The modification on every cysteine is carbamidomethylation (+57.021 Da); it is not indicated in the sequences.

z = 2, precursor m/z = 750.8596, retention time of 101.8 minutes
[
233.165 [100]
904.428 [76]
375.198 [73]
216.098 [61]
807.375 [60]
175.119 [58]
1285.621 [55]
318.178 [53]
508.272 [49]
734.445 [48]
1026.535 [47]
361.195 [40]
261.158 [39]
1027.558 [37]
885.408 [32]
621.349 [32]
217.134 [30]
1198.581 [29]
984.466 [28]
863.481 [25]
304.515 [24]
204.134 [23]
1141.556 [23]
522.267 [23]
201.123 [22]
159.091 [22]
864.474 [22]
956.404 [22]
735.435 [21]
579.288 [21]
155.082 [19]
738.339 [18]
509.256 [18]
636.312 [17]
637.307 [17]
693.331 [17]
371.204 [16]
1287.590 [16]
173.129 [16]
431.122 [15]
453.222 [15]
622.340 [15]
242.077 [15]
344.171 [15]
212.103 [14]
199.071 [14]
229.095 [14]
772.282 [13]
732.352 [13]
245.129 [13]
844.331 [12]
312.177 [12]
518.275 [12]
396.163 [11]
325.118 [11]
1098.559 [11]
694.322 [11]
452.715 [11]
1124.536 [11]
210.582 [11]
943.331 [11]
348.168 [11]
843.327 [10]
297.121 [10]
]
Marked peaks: 175.119 y1 | 361.195 y2 | 508.272 y3 | 621.349 y4 | 734.445 y5 | 863.481 y6 | 1026.535 y7 | 1141.556 y8 | 1198.581 y9 | 1285.621 y10 | 216.098 b2 | 344.171 y2-NH3 | 1124.536 y8-NH3 | 199.071 b2-NH3 | 159.091 W immonium
Peptide matches:
#1 TNSGDYELLFWR | high, 99%
Modifications: none
Precursor mass error: +0.1 ppm
Stretches of unproven order: T1-N2

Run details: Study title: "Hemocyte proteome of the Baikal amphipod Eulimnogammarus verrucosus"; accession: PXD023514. Experimental condition: organism: Eulimnogammarus verrucosus; material: hemocytes. Peptides were produced with trypsin as the protease. Spectra from Q Exactive.